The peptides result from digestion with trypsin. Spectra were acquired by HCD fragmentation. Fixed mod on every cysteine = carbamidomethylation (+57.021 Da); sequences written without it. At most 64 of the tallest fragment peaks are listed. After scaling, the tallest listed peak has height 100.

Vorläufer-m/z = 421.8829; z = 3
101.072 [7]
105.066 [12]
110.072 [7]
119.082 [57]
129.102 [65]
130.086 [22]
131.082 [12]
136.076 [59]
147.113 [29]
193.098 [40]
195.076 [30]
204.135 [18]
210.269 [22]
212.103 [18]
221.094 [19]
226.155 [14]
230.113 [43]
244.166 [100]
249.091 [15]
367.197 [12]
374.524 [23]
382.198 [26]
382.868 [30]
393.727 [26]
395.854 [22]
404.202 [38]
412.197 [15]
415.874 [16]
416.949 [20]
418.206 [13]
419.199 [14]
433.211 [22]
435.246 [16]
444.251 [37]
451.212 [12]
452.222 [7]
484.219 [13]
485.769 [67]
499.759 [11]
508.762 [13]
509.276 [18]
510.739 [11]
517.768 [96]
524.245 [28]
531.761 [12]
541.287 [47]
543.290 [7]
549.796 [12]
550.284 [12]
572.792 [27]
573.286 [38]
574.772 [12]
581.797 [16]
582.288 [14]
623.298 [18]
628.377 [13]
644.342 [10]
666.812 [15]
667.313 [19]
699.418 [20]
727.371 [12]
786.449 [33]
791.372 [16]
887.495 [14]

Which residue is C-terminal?
Lysine [K].

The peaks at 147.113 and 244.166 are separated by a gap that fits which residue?
Difference 97.053, in line with proline (P) (residue mass 97.053).

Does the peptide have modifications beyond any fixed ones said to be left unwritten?
Yes. Modification(s): oxidation on M3.

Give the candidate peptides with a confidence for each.
TQM(+15.99)TSAVREPK - secure

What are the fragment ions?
[(244.166, "y2"), (517.768, "y9++"), (485.769, "y9-CH4SO++"), (129.102, "y1-H2O"), (230.113, "b2"), (573.286, "y10-NH3++"), (444.251, "y8++"), (786.449, "y7"), (147.113, "y1"), (572.792, "y10-H2O++"), (393.727, "y7++"), (130.086, "y1-NH3"), (699.418, "y6"), (212.103, "b2-H2O"), (581.797, "y10++"), (435.246, "y8-H2O++"), (887.495, "y8"), (226.155, "y2-H2O"), (508.762, "y9-H2O++"), (628.377, "y5"), (549.796, "y10-CH4SO++"), (510.739, "b9++"), (101.072, "imm(Q)")]

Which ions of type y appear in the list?
y1, y2, y5, y6, y7, y8, y9 and y10.

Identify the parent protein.
DNA-dependent protein kinase catalytic subunit (PRKDC, P78527), residues 206 to 216.